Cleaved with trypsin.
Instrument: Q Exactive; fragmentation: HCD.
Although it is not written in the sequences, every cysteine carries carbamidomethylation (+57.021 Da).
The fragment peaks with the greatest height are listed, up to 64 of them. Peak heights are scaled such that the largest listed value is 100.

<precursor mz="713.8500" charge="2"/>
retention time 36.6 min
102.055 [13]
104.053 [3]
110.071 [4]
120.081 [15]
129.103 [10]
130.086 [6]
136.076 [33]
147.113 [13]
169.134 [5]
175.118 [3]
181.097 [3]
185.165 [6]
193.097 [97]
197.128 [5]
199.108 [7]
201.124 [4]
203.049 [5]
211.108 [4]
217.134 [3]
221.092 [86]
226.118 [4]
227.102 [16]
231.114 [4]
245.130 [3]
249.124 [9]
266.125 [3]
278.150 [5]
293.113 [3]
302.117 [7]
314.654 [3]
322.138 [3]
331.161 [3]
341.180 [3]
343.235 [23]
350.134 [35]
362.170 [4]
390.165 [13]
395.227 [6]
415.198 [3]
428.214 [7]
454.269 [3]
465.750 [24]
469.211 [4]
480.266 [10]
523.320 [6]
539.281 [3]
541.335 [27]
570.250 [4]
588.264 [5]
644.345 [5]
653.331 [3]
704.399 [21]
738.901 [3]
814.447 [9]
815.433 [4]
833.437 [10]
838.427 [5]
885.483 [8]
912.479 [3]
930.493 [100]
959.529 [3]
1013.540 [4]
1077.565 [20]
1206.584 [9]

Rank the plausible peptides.
GYEFPEYPTPVK 0.99

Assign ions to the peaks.
147.113  y1
343.235  y3
541.335  y5
704.399  y6
833.437  y7
930.493  y8
465.750  y8^2
1077.565  y9
539.281  y9^2
221.092  b2
350.134  b3
129.103  y1-18
130.086  y1-17
523.320  y5-18
815.433  y7-18
912.479  y8-18
193.097  a2
322.138  a3
169.134  int. PV-28
181.097  int. PT-18
197.128  int. PV
199.108  int. PT
217.134  int. FP-28
227.102  int. PE
245.130  int. FP
293.113  int. YE
362.170  int. YPT
390.165  int. PEY
395.227  int. PTPV
588.264  int. PEYPT
102.055  imm E
120.081  imm F
136.076  imm Y

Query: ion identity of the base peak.
The ion y8 gives the peak at m/z 930.493; it corresponds to the last 8 residues (PEYPTPVK), charge 1+.

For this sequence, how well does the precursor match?
The m/z calculates to 713.8481, so the error is +2.7 ppm.

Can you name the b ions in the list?
b2 and b3.